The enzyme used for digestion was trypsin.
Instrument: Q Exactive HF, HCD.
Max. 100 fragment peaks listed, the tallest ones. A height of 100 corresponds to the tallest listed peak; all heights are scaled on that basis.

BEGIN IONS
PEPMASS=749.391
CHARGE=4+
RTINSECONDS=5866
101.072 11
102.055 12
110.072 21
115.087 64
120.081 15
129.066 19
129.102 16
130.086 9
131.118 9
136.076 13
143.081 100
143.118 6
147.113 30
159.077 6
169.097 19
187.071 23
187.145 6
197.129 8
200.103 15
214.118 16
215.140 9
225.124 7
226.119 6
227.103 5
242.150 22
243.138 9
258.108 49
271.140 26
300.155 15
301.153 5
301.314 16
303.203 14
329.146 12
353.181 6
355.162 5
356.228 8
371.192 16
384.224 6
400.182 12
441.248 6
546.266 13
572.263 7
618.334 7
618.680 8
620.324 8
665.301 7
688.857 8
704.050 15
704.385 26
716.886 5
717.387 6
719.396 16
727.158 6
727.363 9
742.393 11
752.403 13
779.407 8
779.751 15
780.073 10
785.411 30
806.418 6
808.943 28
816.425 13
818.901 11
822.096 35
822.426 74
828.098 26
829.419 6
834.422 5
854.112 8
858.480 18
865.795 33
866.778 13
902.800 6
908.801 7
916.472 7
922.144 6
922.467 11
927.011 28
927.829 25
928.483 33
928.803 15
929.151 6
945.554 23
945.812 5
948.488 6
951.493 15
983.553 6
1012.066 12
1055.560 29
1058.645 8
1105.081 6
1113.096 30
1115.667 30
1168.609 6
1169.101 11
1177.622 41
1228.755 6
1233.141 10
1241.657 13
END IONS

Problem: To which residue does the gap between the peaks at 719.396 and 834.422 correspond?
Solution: Here the gap is 115.026, a match for aspartate (D) with its residue mass of 115.027.

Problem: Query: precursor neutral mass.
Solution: The calculation (m/z − 1.00728) × 4 returns 2993.535 Da.

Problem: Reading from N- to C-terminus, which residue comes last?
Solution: Residue: lysine (K).

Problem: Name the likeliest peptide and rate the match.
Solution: AAAGELQEDSGLHVLARLSEIDVSTEGVK (confidence 0.99)

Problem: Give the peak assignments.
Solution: {"101.072": "Imm-Q", "102.055": "Imm-E", "110.072": "Imm-H", "115.087": "a2", "129.102": "y1-H2O", "130.086": "y1-NH3", "143.081": "b2", "147.113": "y1", "159.077": "int(GE-CO)", "187.071": "int(GE)", "214.118": "b3", "242.150": "int(LQ)", "258.108": "int(QE)", "271.140": "b4", "300.155": "int(GEL)", "303.203": "y3", "329.146": "int(AAGE)", "353.181": "int(ELQ-H2O)", "371.192": "int(ELQ)", "400.182": "b5", "618.334": "y17^3", "620.324": "y6", "704.050": "y20^3", "704.385": "y20^3 M+1", "716.886": "y13^2", "717.387": "y13^2 M+1", "719.396": "y7", "742.393": "y21^3", "752.403": "y14^2", "785.411": "y22^3", "808.943": "y15^2", "828.098": "y23^3", "834.422": "y8", "858.480": "y16^2", "865.795": "y24^3", "908.801": "y25^3", "916.472": "b18^2", "927.011": "y17^2", "951.493": "y27^3", "983.553": "y18^2", "1012.066": "y19^2", "1113.096": "y21^2", "1168.609": "y22-H2O^2", "1169.101": "y22-NH3^2", "1177.622": "y22^2", "1233.141": "y23-NH3^2", "1241.657": "y23^2"}
Apparently also in the isolation window: GAAALGIGTDSVILIK (2+), giving b2 129.066, b3 200.103, b5 384.224, b6 441.248, y10 1058.645, y11 1115.667, y12 1228.755